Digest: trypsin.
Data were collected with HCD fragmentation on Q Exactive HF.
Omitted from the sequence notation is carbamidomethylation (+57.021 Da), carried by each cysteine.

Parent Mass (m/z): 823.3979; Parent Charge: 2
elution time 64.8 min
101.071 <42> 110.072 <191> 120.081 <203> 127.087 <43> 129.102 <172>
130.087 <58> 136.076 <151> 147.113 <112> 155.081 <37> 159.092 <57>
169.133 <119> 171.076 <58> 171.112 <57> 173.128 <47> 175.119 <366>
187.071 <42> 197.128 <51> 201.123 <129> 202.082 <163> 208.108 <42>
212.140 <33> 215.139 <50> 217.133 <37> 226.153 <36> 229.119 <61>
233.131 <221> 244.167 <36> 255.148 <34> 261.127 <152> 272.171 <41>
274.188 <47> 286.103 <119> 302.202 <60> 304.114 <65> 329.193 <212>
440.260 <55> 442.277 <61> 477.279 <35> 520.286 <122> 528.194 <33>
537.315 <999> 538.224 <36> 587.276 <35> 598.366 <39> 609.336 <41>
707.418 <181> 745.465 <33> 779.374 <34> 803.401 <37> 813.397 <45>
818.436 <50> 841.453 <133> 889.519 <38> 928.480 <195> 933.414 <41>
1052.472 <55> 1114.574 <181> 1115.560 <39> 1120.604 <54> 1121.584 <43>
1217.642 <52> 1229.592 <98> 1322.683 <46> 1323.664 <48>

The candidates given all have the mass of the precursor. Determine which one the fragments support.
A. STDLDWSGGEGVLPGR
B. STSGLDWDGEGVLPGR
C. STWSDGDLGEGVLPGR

A fits best. b and y ions that find a matching peak: 9 for A, 4 for B and 4 for C.

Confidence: 0.98
Peak identities:
175.119 y1
329.193 y3
928.480 y10
1114.574 y11
202.082 SGG internal
841.453 y9
286.103 b3-H2O
1229.592 y12
304.114 b3
442.277 y4
171.076 b2-H2O
159.092 imm. W
598.366 y6